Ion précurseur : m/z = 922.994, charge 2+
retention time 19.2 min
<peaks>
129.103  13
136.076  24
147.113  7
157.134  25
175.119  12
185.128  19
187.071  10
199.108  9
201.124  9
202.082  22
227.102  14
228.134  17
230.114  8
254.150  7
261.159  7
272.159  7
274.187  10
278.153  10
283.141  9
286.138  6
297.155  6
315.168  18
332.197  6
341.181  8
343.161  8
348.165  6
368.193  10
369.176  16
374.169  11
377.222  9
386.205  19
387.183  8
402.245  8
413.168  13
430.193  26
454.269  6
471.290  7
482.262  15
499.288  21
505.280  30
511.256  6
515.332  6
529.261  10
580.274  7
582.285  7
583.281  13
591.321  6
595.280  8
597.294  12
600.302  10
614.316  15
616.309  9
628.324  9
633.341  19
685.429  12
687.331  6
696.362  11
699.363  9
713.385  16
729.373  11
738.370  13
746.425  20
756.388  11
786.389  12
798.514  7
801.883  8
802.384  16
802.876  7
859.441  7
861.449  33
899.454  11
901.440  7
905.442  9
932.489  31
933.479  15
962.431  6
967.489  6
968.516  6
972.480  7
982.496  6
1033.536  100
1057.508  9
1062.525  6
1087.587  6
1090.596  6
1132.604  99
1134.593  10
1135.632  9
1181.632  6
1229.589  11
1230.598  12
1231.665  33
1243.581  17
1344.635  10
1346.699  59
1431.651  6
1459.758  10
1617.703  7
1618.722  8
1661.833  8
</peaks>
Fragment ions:
147.113 → y1+ +K
278.153 → y2+ +M
377.222 → y3+ +V
505.280 → y5+ +GA
633.341 → y6+ +Q
746.425 → y7+ +I
861.449 → y8+ +D
932.489 → y9+ +A
1033.536 → y10+ +T
1132.604 → y11+ +V
1231.665 → y12+ +V
1346.699 → y13+ +D
185.128 → b2+ +AI
272.159 → b3+ +S
386.205 → b4+ +N
499.288 → b5+ +L
614.316 → b6+ +D
713.385 → b7+ +V
129.103 → y1-H2O+
616.309 → y6-NH3+
254.150 → b3-H2O+
368.193 → b4-H2O+
369.176 → b4-NH3+
482.262 → b5-NH3+
597.294 → b6-NH3+
696.362 → b7-NH3+
157.134 → a2+
471.290 → a5+
187.071 → AD internal
201.124 → IS internal
202.082 → SN internal
228.134 → NL internal
297.155 → ISN-H2O internal
315.168 → ISN internal
343.161 → NLD internal
430.193 → SNLD internal
Peptide candidates:
1. AISNLDVVTADIQGAVMK (0.98)
Theoretical neutral mass: 1843.9713 Da
Explained intensity: 58%
Bond coverage: 15 of 17
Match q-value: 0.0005
Order not fixed by the main ion series: A1-I2, G14-A15

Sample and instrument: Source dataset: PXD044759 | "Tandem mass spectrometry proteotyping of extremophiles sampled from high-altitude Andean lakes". Cells grown in liquid culture; proteins loaded on SP3 beads, reduced, alkylated and trypsin-digested; peptides analysed by shotgun LC-MS/MS on a Q Exactive HF. Sample details: organism: unclassified Chromatiaceae bacterium; strain: isolate SS13; material: cells. The digest was prepared with trypsin. Acquisition instrument: Q Exactive HF.